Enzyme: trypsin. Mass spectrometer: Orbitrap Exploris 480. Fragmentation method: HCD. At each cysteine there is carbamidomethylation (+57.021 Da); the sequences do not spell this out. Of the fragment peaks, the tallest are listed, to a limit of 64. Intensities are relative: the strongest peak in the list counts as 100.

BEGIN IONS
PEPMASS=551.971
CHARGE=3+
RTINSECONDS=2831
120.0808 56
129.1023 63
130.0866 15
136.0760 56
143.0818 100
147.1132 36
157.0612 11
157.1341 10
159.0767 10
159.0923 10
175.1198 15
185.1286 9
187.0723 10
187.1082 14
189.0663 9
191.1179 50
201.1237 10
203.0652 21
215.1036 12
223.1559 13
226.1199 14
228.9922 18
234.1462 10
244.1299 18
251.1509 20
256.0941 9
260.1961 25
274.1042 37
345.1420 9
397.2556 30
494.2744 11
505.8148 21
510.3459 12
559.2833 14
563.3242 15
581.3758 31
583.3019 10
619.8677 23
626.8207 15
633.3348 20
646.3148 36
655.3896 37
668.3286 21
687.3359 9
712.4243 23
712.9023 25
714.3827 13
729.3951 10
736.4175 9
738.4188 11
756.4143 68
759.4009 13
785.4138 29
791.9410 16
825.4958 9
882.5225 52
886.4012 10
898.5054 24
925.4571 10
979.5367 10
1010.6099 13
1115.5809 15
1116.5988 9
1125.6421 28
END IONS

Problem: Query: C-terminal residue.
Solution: Lysine, written K.

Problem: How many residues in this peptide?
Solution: Residue count: 16.

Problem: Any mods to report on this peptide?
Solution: No reportable modification.

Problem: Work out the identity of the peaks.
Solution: 147.1132: y1 +K, 260.1961: y2 +I, 397.2556: y3 +H, 510.3459: y4 +I, 581.3758: y5 +A, 712.4243: y6 +M, 825.4958: y7 +L, 882.5225: y8 +G, 1010.6099: y9 +K, 505.8148: y9++, 1125.6421: y10 +D, 563.3242: y10++, 619.8677: y11++ +L, 655.3896: y12++ +A, 712.9023: y13++ +D, 756.4143: y14++ +S, 791.9410: y15++ +A, 143.0818: b2 +AA, 345.1420: b4 +SD, 129.1023: y1-H2O, 130.0866: y1-NH3, 925.4571: b10-NH3, 157.1341: internal AL-CO, 159.0767: internal AS, 185.1286: internal AL, 187.0723: internal DA, 203.0652: internal SD, 223.1559: internal IH-CO, 244.1299: internal DK, 251.1509: internal IH, 256.0941: internal ASD-H2O, 274.1042: internal ASD

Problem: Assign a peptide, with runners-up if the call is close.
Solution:
1. AASDALDKGLMAIHIK [99%]

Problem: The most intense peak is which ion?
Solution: The peak at m/z 143.0818 is b2: the first 2 residues (AA), charge 1+.

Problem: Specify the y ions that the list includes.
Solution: y1, y2, y3, y4, y5, y6, y7, y8, y9, y10, y11, y12, y13, y14 and y15.

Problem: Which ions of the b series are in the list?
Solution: b2 and b4.

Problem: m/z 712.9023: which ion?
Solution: The identity of the m/z 712.9023 peak is y13++: the last 13 residues (DALDKGLMAIHIK), charge 2+.